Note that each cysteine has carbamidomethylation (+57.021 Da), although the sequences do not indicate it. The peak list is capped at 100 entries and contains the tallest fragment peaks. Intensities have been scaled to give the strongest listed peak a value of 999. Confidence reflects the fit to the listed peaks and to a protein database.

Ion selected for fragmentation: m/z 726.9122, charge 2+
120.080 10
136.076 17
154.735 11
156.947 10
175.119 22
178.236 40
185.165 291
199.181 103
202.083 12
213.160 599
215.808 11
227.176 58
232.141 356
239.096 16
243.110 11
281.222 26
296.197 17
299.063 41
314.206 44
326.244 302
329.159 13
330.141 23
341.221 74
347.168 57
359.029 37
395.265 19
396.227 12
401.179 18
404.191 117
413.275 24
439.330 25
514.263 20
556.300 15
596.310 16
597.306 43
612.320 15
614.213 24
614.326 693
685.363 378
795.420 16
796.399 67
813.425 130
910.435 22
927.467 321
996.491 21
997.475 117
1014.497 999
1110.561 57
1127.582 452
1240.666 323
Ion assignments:
175.12,y1 +R
232.14,y2 +G
347.17,y3 +N[Deamidated]
404.19,y4 +G
614.33,y6 +PI
685.36,y7 +A
813.43,y8 +Q
927.47,y9 +N
1014.50,y10 +S
1127.58,y11 +L
1240.67,y12 +I
213.16,b2 +LV
326.24,b3 +I
439.33,b4 +L
329.16,y3-H2O
330.14,y3-NH3
597.31,y6-NH3
796.40,y8-NH3
910.44,y9-NH3
996.49,y10-H2O
997.48,y10-NH3
1110.56,y11-NH3
612.32,y12-NH3^2+
185.17,a2
199.18,internal IL-CO
202.08,internal SN
227.18,internal IL
243.11,internal NQ
296.20,internal ILS-H2O
314.21,internal ILS
401.18,internal SNQA
413.28,internal VILS
Call: LVILSNQAPIGN[Deamidated]GR (confidence 0.99)
PTMs: deamidation on N12; Formula: C63H109N19O20; Theoretical neutral mass: 1451.8096 Da; Error: +0.2 ppm; Share of listed intensity explained: 93%; Bond coverage: 11 of 13; Precursor neutral mass: 1451.810 Da

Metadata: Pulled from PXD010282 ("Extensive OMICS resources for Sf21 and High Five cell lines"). Species in the dataset: Spodoptera frugiperda and Trichoplusia ni. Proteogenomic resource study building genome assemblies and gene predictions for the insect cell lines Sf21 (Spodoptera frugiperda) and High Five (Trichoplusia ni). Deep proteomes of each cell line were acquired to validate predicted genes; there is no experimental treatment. Recorded for this sample: strain: High Five; material: cells; extract: tryptic peptides, high pH reversed-phase prefractionated; method: MaxQuant Andromeda peak list, HCD FTMS. Protease: trypsin. These are deconvoluted peaks, so an ion of higher charge, the precursor included, can appear at its 1+ m/z.